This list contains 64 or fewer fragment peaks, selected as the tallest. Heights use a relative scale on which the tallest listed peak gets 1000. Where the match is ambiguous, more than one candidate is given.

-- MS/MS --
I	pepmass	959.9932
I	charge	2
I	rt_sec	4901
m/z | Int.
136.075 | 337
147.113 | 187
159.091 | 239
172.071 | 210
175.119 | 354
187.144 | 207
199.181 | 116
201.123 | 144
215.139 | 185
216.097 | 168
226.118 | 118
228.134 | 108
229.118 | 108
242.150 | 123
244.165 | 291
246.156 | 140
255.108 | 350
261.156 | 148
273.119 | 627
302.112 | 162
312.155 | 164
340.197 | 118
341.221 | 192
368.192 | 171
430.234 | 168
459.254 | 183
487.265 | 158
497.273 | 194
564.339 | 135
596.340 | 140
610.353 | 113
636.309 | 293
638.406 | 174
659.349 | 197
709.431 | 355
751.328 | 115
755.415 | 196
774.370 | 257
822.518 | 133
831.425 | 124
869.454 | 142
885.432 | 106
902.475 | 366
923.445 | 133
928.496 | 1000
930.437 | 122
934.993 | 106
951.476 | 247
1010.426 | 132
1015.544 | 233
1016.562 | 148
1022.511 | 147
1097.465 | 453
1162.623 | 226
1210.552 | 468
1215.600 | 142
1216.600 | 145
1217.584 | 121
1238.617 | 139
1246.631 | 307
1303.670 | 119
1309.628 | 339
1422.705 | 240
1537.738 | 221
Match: KGPVDLVLSC[Carbamidomethyl]VDNFEAR
ID confidence: 90%
Not ruled out: none in contention
Chemical formula: C83H135N23O27S
Theoretical neutral mass: 1917.9618 Da
Matched intensity: 29%
Cleavages seen: 10 of 16
Species: Nasonia vitripennis
Neutral mass: 1917.972 Da
Peak annotations: 175.119 y1; 246.156 y2; 312.155 internal PVD; 497.273 b5; 610.353 b6; 636.309 y5; 709.431 b7; 751.328 y6; 822.518 b8; 951.476 parent-NH3^2+; 1010.426 y8; 1097.465 y9; 1210.552 y10; 1309.628 y11; 1422.705 y12; 1537.738 y13

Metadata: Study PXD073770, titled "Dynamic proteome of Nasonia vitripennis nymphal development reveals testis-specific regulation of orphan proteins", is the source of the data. Sample origin: Nasonia vitripennis. Enzyme used for proteolysis: trypsin. Instrument | Q Exactive HF.